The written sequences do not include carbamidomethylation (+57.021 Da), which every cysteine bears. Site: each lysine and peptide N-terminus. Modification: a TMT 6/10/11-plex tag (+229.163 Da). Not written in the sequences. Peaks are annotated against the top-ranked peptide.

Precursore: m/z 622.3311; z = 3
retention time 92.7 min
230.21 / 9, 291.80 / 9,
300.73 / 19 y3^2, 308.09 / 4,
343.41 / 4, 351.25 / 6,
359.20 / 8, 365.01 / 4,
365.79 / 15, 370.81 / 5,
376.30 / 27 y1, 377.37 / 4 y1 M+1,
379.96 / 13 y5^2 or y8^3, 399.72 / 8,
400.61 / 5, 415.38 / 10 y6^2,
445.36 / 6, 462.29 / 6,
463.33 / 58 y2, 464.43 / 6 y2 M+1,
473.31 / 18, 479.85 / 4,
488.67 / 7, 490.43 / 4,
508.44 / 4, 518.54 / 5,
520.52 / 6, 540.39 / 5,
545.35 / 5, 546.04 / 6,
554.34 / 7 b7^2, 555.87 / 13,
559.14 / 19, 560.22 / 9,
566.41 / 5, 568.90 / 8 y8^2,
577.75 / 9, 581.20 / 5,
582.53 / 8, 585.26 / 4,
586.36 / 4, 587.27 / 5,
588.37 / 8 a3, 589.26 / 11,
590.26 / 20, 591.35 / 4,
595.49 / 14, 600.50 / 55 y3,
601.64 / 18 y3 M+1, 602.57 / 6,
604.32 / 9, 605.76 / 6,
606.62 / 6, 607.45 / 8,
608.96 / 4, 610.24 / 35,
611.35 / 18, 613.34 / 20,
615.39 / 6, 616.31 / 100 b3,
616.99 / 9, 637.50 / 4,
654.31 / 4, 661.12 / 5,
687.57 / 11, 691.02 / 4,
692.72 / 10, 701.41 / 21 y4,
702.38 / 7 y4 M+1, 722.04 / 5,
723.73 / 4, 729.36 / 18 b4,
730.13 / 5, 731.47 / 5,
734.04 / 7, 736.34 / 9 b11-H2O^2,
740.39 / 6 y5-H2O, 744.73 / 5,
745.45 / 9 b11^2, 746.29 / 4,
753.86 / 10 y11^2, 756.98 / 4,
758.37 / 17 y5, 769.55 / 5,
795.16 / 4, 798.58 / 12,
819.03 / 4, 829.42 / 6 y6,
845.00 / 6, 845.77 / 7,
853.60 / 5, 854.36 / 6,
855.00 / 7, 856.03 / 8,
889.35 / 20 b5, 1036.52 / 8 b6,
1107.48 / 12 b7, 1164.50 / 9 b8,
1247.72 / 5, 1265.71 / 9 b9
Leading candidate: EWALCFAGTHSK, probability 99%
Formula: C79[13C]8H131N19[15N]2O22S | Mass error: +0.4 ppm | Matched intensity: 47% | Cleavages seen: 10 of 11 | Protein match: Conditioned medium factor receptor 1 (PAPYR_8008, A0ABQ8UBP1) | Residues: 398-409 | Measured neutral mass: 1863.971 Da | Residues whose order the peaks leave open: W2-A3

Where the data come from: Taxonomy: Paratrimastix pyriformis. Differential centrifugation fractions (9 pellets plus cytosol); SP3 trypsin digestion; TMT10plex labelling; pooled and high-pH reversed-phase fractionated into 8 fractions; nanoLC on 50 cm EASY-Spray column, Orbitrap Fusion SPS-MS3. Experimental condition: material: cells; tmt channels: differential centrifugation subcellular fractions (LOPIT). The peptides result from digestion with trypsin. Instrument and fragmentation method: Orbitrap Fusion, CID. MS2 resolution: low (0.5 m/z tolerance).